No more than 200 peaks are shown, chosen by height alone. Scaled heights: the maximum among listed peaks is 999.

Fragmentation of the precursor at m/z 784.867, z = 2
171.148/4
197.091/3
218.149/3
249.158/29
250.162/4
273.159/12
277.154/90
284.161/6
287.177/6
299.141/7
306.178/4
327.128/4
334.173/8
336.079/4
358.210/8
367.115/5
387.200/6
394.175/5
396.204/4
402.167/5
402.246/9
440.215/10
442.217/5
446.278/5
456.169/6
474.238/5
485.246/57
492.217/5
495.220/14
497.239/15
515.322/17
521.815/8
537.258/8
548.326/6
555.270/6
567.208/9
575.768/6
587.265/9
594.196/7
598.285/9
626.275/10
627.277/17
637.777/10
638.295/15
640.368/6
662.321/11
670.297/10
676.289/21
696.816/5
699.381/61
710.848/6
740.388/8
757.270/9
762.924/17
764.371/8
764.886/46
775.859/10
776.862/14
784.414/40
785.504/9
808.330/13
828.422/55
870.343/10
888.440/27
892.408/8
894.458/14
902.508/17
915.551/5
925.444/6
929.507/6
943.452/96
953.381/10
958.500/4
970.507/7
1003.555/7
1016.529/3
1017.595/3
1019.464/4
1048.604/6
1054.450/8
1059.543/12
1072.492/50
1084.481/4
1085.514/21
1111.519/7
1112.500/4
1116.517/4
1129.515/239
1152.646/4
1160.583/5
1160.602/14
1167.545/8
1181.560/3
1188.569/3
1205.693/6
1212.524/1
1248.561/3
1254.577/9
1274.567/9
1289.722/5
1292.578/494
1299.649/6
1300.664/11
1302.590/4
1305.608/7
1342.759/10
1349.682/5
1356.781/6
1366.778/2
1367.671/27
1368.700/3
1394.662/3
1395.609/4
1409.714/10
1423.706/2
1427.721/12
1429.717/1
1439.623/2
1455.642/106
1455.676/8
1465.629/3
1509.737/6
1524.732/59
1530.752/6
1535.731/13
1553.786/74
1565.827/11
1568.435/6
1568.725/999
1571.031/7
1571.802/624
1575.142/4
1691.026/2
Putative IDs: {"LYYGEDEK[hydroxyisobutyryl]YFR": "very likely, 90%"}
Mods: hydroxyisobutyrylation on K8
Calculated mass: 1567.7195 Da
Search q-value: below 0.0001
Protein match: Complement component C8 alpha chain (C8a, Q8K182)
Location: 197-207
Peak labels:
249.158,a2
250.162,a2 isotope
277.154,b2
440.215,b3
485.246,y3
497.239,b4
598.285,a5
626.275,b5
699.381,y4
775.859,p-H2O++
828.422,y5
870.343,b7
925.444,y6-H2O
943.452,y6
1072.492,y7
1084.481,b8
1129.515,y8
1274.567,y9-H2O
1292.578,y9
1455.642,y10
1568.725,p

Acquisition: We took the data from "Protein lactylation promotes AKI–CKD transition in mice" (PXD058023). Taxonomy: Mus musculus. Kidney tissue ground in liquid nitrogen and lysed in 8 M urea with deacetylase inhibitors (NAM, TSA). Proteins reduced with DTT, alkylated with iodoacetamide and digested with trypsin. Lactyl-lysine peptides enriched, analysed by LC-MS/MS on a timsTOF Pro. Experimental condition: material: kidney. Peptides were produced with trypsin as the protease. The instrument in this experiment was timsTOF Pro. Multiply charged fragments may be listed at their singly charged m/z, since the data were charge-deconvoluted.